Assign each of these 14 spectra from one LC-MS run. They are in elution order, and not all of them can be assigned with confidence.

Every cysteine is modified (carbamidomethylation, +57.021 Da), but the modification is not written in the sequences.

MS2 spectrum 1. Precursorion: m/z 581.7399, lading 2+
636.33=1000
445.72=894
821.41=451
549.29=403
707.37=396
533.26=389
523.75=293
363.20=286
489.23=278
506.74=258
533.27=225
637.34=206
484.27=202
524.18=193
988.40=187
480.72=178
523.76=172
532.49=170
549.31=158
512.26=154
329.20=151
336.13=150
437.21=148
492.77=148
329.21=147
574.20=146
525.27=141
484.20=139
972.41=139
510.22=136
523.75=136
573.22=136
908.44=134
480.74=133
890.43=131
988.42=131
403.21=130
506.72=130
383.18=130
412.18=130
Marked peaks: 363.20: y3, 549.29: y5, 636.33: y6, 707.37: y7, 821.41: y8, 988.42: y9, 890.43: y9-H3PO4, 445.72: y9-H3PO4 2+, 489.23: y10-H3PO4 2+, 573.22: p-NH3 2+
Likeliest peptide: SSS[+79.9663]NASSVSTR (55%); SS[+79.9663]SNASSVSTR (25%); S[+79.9663]SSNASSVSTR (20%)
Positional isomers that this scan does not fully resolve.
Protein match: Forkhead box protein O4 (FOXO4, P98177) | Location: 260-270

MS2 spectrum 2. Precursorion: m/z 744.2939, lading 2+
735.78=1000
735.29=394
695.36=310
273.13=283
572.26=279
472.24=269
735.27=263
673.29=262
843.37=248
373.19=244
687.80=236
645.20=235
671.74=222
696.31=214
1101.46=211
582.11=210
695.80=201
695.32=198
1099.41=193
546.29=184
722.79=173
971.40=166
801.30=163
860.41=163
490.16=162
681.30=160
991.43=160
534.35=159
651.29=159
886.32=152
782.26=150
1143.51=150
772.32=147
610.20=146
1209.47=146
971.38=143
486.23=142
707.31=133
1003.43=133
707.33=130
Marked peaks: 546.29: y5, 843.37: y7, 1143.51: y9, 572.26: y9 2+, 645.20: b4, 782.26: b5, 472.24: y4-NH3, 735.29: p-H2O 2+, 735.78: p-NH3 2+
Likeliest peptide: TY[+79.9663]HYHCGVQDK (85%)
Molecular formula: C61H87N18O22PS | Mass error: +2.1 ppm | Protein match: PHD finger protein 6 (PHF6, Q8IWS0) | Location: 300-310

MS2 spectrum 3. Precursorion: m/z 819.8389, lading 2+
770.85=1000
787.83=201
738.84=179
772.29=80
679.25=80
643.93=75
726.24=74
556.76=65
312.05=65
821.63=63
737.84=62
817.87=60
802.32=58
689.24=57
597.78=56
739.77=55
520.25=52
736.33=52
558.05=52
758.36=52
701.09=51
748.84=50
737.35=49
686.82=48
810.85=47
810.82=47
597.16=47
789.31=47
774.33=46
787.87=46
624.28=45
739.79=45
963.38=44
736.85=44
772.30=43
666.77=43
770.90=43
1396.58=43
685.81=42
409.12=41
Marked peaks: 758.36: y6, 685.81: y12 2+, 736.33: y13 2+, 597.78: y10-H2O 2+, 409.12: b4-H2O, 726.24: b7-H2O, 770.85: p-H3PO4 2+, 787.83: p-CH4SO 2+, 810.82: p-H2O 2+
Likeliest peptide: S[+79.9663]TSATDTHHVEM[+15.9949]AR (55%)

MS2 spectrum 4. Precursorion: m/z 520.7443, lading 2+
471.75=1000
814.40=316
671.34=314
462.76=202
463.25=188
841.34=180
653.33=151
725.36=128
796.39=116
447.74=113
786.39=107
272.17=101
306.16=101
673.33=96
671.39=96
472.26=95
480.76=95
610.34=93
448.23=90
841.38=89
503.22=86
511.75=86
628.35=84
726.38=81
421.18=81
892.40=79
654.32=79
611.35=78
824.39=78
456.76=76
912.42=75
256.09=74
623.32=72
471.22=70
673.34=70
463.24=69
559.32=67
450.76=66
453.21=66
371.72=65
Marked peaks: 559.32: y5, 841.34: y7, 421.18: y7 2+, 628.35: y6-H3PO4, 814.40: y8-H3PO4, 671.34: b7-H3PO4, 471.75: p-H3PO4 2+
Likeliest peptide: KADS[+79.9663]LSSPR (70%); KADSLSS[+79.9663]PR (25%)
Positional isomers that this scan does not fully resolve.
Protein match: Bridge-like lipid transfer protein family member 3A (BLTP3A, Q6BDS2) | Location: 429-437

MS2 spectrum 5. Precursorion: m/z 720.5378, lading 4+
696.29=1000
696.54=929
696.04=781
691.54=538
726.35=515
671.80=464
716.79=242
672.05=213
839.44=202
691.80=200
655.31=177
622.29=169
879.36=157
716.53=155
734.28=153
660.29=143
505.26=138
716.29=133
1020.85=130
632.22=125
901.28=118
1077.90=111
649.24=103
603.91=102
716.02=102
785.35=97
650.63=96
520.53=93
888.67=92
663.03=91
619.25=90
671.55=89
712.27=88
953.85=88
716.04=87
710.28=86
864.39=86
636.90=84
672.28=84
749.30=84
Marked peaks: 655.31: y5, 726.35: y6, 839.44: y7, 660.29: y17 3+, 888.67: y23 3+, 619.25: b6, 734.28: b7, 901.28: b8, 1020.85: b18 2+, 696.04: p-H3PO4 4+, 716.04: p-H2O 4+, 716.29: p-NH3 4+, 696.29: p-H3PO4 4+ M+1, 696.54: p-H3PO4 4+ M+2
Likeliest peptide: KSDGACDS[+79.9663]PSSDKENS[+79.9663]SQIAQDHQK (25%); KSDGACDS[+79.9663]PSSDKENSS[+79.9663]QIAQDHQK (20%); KSDGACDS[+79.9663]PS[+79.9663]SDKENSSQIAQDHQK (15%); KSDGACDS[+79.9663]PSS[+79.9663]DKENSSQIAQDHQK (15%)
Positional isomers that this scan does not fully resolve.
Protein match: Tyrosine-protein kinase BAZ1B (BAZ1B, Q9UIG0) | Location: 151-175

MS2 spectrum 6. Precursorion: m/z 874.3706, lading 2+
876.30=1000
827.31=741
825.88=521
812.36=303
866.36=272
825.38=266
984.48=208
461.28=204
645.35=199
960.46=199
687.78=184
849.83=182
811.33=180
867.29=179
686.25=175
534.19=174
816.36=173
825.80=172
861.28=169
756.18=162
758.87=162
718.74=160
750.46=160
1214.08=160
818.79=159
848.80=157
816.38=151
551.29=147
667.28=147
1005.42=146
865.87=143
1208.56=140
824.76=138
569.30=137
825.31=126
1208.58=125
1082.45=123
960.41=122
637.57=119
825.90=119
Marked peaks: 461.28: y4, 645.35: y6, 812.36: y7, 667.28: b5, 569.30: b5-H3PO4, 1005.42: b9-H3PO4, 686.25: b12-NH3 2+, 825.38: p-H3PO4 2+, 865.87: p-NH3 2+, 825.88: p-H3PO4 2+ M+1, 866.36: p-NH3 2+ M+1
Likeliest peptide: LREST[+79.9663]PGDS[+79.9663]PSTVNK (60%); LRES[+79.9663]TPGDS[+79.9663]PSTVNK (30%)
Positional isomers that this scan does not fully resolve.
Protein match: Ubiquitin-associated protein 2 (UBAP2, Q5T6F2) | Location: 465-479

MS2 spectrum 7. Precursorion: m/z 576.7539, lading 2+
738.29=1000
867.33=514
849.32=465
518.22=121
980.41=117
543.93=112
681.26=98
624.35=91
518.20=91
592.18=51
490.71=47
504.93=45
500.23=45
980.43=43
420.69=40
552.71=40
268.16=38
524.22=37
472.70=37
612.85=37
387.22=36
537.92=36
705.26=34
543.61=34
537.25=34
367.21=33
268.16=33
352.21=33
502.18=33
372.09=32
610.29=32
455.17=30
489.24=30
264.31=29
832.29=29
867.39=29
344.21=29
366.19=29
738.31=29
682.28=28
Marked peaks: 518.20: y3, 681.26: y4, 738.29: y5, 867.33: y6, 980.41: y7, 490.71: y7 2+, 849.32: y6-H2O, 268.16: b3-H2O, 372.09: int. Y[+79.9663]Q, 592.18: int. GYY[+79.9663]Q
Likeliest peptide: ATIEGYY[+79.9663]QK (95%)
Molecular formula: C49H74N11O19P | Mass error: +2.8 ppm | Protein match: Phosphoacetylglucosamine mutase (PGM3, O95394) | Location: 178-186

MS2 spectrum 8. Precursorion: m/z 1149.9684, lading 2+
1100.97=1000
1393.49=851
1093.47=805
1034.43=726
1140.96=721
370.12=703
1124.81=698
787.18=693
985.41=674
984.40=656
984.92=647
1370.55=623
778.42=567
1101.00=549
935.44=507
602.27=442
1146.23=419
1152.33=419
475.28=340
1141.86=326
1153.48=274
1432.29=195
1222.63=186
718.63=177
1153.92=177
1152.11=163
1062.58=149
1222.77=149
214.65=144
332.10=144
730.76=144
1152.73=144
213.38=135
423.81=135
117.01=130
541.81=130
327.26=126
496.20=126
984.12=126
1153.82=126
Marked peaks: 475.28: y5, 984.40: y20 2+, 1370.55: y14-H2O, 935.44: y20-H3PO4 2+, 1100.97: p-H3PO4 2+, 1140.96: p-H2O 2+
Likeliest peptide: SEDPPGQEAGSEEEGS[+79.9663]SASGLAK (30%); SEDPPGQEAGSEEEGSS[+79.9663]ASGLAK (25%)
Positional isomers that this scan does not fully resolve.

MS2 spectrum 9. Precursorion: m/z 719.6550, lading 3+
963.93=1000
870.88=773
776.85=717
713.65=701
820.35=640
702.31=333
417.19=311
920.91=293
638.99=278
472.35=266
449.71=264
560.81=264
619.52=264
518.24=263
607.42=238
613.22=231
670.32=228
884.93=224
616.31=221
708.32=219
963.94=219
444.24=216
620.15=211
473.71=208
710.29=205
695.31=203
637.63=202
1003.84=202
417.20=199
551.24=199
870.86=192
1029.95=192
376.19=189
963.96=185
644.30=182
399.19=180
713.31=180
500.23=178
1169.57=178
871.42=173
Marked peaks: 713.31: y6, 776.85: y15 2+, 820.35: y16 2+, 870.88: y17 2+, 963.93: y19 2+, 417.19: b4, 518.24: b5, 695.31: y6-H2O, 1169.57: y12-H3PO4, 871.42: y18-H3PO4 2+, 399.19: b4-H2O, 500.23: b5-H2O, 713.65: p-H2O 3+
Likeliest peptide: TESVTSGPMSPEGSPSKS[+79.9663]PSK (45%); TESVTSGPMSPEGS[+79.9663]PSKSPSK (15%); TESVTSGPMSPEGSPS[+79.9663]KSPSK (15%); TESVTSGPMSPEGSPSKSPS[+79.9663]K (10%)
Positional isomers that this scan does not fully resolve.
Protein match: Beta-adducin (ADD2, P35612) | Location: 684-704

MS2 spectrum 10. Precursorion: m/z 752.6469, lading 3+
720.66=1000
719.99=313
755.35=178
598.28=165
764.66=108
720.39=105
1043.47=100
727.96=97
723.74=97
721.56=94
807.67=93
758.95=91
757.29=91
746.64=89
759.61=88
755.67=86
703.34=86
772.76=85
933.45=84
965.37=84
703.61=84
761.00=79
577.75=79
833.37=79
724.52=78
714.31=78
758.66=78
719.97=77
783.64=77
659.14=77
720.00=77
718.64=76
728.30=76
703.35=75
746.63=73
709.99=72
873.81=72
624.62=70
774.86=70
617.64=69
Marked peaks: 774.86: y13 2+, 719.99: p-H3PO4 3+, 746.64: p-H2O 3+
Likeliest peptide: [-17.0265]-QAS[+79.9663]DKDDRPFQGEDVENSR (45%); [-17.0265]-QASDKDDRPFQGEDVENS[+79.9663]R (15%)
Positional isomers that this scan does not fully resolve.

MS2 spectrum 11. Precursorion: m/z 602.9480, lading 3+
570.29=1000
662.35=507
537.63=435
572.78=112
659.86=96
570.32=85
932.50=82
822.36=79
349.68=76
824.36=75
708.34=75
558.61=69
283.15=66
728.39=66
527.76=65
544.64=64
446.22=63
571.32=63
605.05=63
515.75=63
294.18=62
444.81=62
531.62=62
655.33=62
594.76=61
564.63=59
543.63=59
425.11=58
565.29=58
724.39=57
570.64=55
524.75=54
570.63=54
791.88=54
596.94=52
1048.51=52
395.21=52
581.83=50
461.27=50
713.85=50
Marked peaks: 294.18: y2, 565.29: y5, 283.15: y5 2+, 662.35: y6, 527.76: y9 2+, 713.85: y13 2+, 822.36: b8-H3PO4, 572.78: b11-H3PO4 2+, 708.34: b14-H3PO4 2+, 570.29: p-H3PO4 3+, 596.94: p-H2O 3+
Likeliest peptide: RGS[+79.9663]VSSVS[+79.9663]PKPPSSFK (35%); RGSVS[+79.9663]SVS[+79.9663]PKPPSSFK (30%); RGSVSS[+79.9663]VS[+79.9663]PKPPSSFK (15%)
Positional isomers that this scan does not fully resolve.

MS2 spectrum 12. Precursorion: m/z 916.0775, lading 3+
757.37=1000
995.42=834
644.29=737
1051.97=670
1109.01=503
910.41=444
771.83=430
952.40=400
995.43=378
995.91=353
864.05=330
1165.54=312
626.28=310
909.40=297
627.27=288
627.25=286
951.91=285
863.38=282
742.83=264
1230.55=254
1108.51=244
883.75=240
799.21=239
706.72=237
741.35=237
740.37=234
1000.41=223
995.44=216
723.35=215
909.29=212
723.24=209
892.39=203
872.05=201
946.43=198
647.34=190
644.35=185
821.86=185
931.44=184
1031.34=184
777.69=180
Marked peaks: 647.34: y6, 771.83: y14 2+, 951.91: y18 2+, 995.42: y19 2+, 1051.97: y20 2+, 1108.51: y21 2+, 1165.54: y22 2+, 863.38: y24 3+, 892.39: y25 3+, 644.29: b6, 757.37: b7, 931.44: b9, 946.43: y19-H3PO4 2+, 626.28: b6-H2O, 627.27: b6-NH3, 1109.01: y21 2+ M+1
Likeliest peptide: ASEENLLSSSSVPSADRDSS[+79.9663]PTTNSK (60%); ASEENLLSSSSVPSADRDS[+79.9663]SPTTNSK (15%); ASEENLLSSSSVPS[+79.9663]ADRDSSPTTNSK (15%)
Positional isomers that this scan does not fully resolve.
Protein match: Eukaryotic translation initiation factor 4E transporter (EIF4ENIF1, Q9NRA8) | Location: 733-758

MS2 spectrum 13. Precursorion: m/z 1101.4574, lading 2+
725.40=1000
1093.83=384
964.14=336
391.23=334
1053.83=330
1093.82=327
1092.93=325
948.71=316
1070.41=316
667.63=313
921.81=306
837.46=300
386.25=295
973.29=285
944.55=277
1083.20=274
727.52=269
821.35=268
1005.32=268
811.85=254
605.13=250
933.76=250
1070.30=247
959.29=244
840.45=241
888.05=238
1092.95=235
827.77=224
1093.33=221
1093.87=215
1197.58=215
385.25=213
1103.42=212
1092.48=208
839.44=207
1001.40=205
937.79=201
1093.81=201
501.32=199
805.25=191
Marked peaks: 385.25: y3, 725.40: y6, 839.44: y7, 1197.58: y10, 1001.40: y16 2+, 805.25: b6, 1005.32: b8, 811.85: y13-H2O 2+, 1092.95: p-NH3 2+
Likeliest peptide: VTDDMY[+79.9663]AEQTENPENPLR (90%)
Molecular formula: C88H137N24O38PS | Mass error: +0.8 ppm | Protein match: Transcriptional regulator QRICH1 (QRICH1, Q2TAL8) | Location: 683-700

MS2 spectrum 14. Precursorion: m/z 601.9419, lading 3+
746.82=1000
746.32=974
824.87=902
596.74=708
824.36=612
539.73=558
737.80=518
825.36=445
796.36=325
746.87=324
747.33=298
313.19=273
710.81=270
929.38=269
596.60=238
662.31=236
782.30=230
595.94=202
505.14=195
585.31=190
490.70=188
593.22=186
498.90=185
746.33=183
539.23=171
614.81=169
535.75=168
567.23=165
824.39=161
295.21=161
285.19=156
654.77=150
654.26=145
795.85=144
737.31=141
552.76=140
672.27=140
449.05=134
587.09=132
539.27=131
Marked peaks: 490.70: y6 2+, 539.23: y7 2+, 596.74: y8 2+, 654.26: y9 2+, 710.81: y10 2+, 746.32: y11 2+, 795.85: y12 2+, 824.36: y13 2+, 313.19: b4, 737.31: y11-H2O 2+, 737.80: y11-NH3 2+, 285.19: a4, 595.94: p-H2O 3+, 654.77: y9 2+ M+1, 746.82: y11 2+ M+1, 824.87: y13 2+ M+1
Likeliest peptide: GVGVALDDPYENY[+79.9663]RR (55%); GVGVALDDPY[+79.9663]ENYRR (40%)
Positional isomers that this scan does not fully resolve.
Protein match: Calcium homeostasis endoplasmic reticulum protein (CHERP, Q8IWX8) | Location: 885-899

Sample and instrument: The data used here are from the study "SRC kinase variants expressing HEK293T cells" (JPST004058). Sample species: Homo sapiens. The sample: strain: HEK293T; material: cell lysate; extract: TiO2 phosphopeptide enrichment. Digest: trypsin.